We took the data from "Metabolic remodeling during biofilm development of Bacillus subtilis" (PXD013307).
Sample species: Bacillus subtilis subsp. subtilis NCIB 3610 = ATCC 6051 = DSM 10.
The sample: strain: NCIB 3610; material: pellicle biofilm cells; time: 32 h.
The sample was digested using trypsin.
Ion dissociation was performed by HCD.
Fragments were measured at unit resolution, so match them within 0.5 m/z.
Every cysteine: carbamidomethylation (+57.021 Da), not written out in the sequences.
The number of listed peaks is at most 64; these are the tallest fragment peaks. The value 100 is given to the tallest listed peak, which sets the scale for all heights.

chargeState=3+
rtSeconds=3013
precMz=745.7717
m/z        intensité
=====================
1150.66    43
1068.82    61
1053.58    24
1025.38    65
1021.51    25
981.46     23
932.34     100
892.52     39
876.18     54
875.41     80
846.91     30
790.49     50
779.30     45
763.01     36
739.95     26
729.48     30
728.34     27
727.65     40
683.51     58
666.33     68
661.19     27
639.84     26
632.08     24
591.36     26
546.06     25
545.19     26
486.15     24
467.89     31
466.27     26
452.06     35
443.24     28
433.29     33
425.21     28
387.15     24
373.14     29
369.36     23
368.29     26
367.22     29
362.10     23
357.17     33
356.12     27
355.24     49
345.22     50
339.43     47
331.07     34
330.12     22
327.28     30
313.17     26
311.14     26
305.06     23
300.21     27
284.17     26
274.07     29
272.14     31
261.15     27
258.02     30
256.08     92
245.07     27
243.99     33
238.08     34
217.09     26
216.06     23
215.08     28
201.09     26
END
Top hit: VSSVLGLTISKEELISIYKR - 99%
Modifications: none
Monoisotopic mass: 2234.2886 Da
Mass error: +2.1 ppm
Cleavages seen: 15 of 19
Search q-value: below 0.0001
Residues whose order the peaks leave open: T8-I9, S16-I17, Y18-R20
Peak identities:
y(3) 466.27
y(5) 666.33
y(6) 779.30
y(7) 892.52
y(8) 1021.51
y(9) 1150.66
y(10)(2+) 639.84
y(11)(2+) 683.51
y(13)(2+) 790.49
y(14)(2+) 846.91
y(15)(2+) 875.41
y(16)(2+) 932.34
y(17)(2+) 981.46
y(18)(2+) 1025.38
y(19)(2+) 1068.82
b(3) 274.07
b(4) 373.14
b(5) 486.15
b(3)-H2O 256.08